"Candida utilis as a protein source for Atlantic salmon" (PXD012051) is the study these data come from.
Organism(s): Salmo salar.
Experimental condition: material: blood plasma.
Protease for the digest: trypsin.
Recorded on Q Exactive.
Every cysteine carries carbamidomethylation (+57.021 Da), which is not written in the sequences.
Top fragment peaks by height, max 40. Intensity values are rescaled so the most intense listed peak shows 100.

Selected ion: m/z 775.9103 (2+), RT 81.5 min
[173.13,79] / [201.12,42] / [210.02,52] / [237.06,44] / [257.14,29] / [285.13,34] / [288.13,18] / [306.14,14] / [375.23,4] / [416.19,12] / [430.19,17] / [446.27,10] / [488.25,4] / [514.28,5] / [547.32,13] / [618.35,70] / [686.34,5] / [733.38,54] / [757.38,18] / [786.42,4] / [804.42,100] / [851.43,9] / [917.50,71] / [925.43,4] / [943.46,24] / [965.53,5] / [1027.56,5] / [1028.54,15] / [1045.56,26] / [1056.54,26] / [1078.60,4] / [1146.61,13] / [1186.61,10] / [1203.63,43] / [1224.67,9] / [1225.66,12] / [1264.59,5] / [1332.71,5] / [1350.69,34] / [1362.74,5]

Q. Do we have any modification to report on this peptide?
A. No modification to report.

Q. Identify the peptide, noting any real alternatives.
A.
- TVFGTQLADATATVR, 0.99

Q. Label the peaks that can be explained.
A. 375.23 -> y3; 446.27 -> y4; 547.32 -> y5; 618.35 -> y6; 733.38 -> y7; 804.42 -> y8; 917.50 -> y9; 1045.56 -> y10; 1146.61 -> y11; 1203.63 -> y12; 1350.69 -> y13; 201.12 -> b2; 786.42 -> y8-H2O; 1028.54 -> y10-NH3; 514.28 -> y10-H2O^2+; 1186.61 -> y12-NH3; 488.25 -> b5-H2O; 173.13 -> a2; 288.13 -> internal FGT-H2O; 306.14 -> internal FGT